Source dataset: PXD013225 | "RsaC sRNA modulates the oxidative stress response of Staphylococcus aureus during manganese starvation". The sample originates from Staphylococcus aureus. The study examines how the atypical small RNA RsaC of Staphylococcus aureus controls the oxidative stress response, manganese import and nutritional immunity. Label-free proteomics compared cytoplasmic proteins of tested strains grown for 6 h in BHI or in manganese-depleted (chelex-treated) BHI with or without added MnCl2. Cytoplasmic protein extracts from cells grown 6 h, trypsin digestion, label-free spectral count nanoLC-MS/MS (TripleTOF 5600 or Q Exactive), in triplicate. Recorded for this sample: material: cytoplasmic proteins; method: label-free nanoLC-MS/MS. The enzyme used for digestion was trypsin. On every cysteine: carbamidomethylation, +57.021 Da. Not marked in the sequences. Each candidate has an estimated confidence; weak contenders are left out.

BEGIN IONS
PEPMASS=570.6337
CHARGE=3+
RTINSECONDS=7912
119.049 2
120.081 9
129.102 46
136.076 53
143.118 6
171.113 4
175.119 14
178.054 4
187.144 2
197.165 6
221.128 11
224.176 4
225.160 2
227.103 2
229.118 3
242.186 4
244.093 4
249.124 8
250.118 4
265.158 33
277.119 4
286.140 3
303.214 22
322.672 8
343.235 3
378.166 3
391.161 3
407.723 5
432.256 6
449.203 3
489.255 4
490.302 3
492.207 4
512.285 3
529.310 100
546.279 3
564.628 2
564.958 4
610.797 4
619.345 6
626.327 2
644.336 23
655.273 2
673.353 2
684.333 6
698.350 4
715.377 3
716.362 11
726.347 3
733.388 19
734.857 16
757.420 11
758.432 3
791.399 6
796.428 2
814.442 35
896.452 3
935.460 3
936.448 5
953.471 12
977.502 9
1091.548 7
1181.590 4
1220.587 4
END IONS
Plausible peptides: {"KLTFENYGLDPEKR": "99%"}
Error: +0.5 ppm
Matched intensity: 88%
Bonds covered: 13 of 13
From protein: Transketolase (tkt, P66962)
Location: 271-284
Observed mass: 1708.879 Da
Ion assignments:
mz,ion
120.081,immonium F
136.076,immonium Y
143.118,internal GL-CO
171.113,internal GL
175.119,y1
221.128,internal TF-CO
224.176,b2-H2O
225.160,b2-NH3
227.103,internal PE
229.118,internal LD
242.186,b2
244.093,internal EN
249.124,internal TF
265.158,y4++
277.119,internal FE
286.140,internal GLD
303.214,y2
322.672,y5++
343.235,b3
378.166,internal TFE
391.161,internal FEN
407.723,y7++
432.256,y3
449.203,internal YGLD
489.255,y8++
490.302,b4
492.207,internal TFEN
512.285,y4-NH3
529.310,y4
546.279,y9++
564.628,prec-H2O+++
564.958,prec-NH3+++
610.797,y10++
619.345,b5
626.327,y5-H2O
644.336,y5
684.333,y11++
715.377,b6-H2O
716.362,b6-NH3
726.347,y12-NH3++
733.388,b6
734.857,y12++
757.420,y6
791.399,y13++
796.428,y7-H2O
814.442,y7
896.452,b7
935.460,b8-H2O
936.448,b8-NH3
953.471,b8
977.502,y8
1091.548,y9
1181.590,b10
1220.587,y10